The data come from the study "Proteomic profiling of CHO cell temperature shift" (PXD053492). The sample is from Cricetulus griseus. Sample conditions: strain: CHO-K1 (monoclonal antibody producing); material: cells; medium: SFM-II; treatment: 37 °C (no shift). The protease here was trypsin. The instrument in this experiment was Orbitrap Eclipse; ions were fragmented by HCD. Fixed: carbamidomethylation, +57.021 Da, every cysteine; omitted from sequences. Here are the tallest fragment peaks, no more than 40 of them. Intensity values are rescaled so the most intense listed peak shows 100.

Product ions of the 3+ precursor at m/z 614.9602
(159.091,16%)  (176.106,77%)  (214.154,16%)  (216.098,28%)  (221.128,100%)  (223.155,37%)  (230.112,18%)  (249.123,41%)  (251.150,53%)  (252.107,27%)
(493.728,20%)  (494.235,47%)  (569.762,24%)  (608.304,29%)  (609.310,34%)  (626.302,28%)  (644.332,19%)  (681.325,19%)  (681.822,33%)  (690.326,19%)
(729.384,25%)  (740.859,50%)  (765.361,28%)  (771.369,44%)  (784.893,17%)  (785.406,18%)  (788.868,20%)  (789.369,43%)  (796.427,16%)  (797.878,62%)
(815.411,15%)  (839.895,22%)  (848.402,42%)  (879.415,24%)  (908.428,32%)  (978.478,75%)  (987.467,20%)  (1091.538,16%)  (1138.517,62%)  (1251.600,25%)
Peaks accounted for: 216.098 is int. TN | 221.128 is a2 | 230.112 is int. TQ | 249.123 is b2 | 569.762 is y9++ | 608.304 is y5 | 626.302 is y10++ | 681.325 is y11-H2O++ | 681.822 is y11-NH3++ | 690.326 is y11++ | 740.859 is y12++ | 771.369 is y6 | 788.868 is y13-H2O++ | 789.369 is b7-NH3 | 797.878 is y13++ | 848.402 is y14++ | 908.428 is y7 | 1138.517 is y9 | 1251.600 is y10
Interpretation: FTNTQITEHYSTCIK, probability 99%
Modifications: only the fixed ones
Elemental formula: C80H123N21O27S
Matched intensity: 54%
Bond coverage: 9 of 14
Source protein: Condensin complex subunit 2 (Ncaph, A0A9J7JTW2)
Protein positions: 96-110
Organism: Cricetulus griseus
Residues the ladder does not order: T7-E8, S11-K15